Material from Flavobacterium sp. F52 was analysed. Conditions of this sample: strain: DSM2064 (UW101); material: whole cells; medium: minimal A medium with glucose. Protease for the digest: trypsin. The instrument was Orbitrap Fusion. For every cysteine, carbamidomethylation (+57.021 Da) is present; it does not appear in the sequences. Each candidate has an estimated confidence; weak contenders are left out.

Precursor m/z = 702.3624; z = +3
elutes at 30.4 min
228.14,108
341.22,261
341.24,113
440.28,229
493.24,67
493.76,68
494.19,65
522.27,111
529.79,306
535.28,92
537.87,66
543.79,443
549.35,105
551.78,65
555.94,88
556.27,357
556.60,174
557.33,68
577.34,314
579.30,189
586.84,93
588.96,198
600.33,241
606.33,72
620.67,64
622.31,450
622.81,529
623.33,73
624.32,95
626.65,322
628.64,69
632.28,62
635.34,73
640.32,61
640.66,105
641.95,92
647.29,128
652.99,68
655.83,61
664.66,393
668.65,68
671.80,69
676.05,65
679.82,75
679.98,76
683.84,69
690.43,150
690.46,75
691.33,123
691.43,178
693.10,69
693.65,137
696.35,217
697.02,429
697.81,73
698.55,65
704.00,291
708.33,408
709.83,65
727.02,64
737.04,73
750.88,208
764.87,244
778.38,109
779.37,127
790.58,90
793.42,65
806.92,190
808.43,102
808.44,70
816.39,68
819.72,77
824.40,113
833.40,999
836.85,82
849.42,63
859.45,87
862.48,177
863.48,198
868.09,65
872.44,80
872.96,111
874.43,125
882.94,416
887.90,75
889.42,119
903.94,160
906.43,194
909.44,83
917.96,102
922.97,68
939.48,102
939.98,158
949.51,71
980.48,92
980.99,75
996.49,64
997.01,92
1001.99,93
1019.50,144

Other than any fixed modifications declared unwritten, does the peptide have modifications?
None to report.

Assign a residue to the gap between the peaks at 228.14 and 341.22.
Gap: 113.08 | Match: leucine or isoleucine (L/I) | Residue mass: 113.08

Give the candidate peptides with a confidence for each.
INIVHIGDSHIQGDLMTNK
Reliability: 99%

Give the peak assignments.
y4+ (493.24), y5+ (606.33), y7+ (778.38), y8+ (906.43), y11++ (622.31), y12++ (679.82), y13++ (708.33), y14++ (764.87), y15++ (833.40), y16++ (882.94), y16+++ (588.96), y17++ (939.48), y17+++ (626.65), y18++ (996.49), y18+++ (664.66), b2+ (228.14), b3+ (341.22), b4+ (440.28), b5+ (577.34), b6+ (690.43), b8+ (862.48), b9+ (949.51), b10++ (543.79), b11++ (600.33), b15++ (806.92), b16++ (872.44), b17++ (922.97), y8-NH3+ (889.42), y15-H2O++ (824.40), y16-NH3++ (874.43), b10-NH3++ (535.28), p-H2O+++ (696.35), y11++ iso1 (622.81), y17++ iso1 (939.98)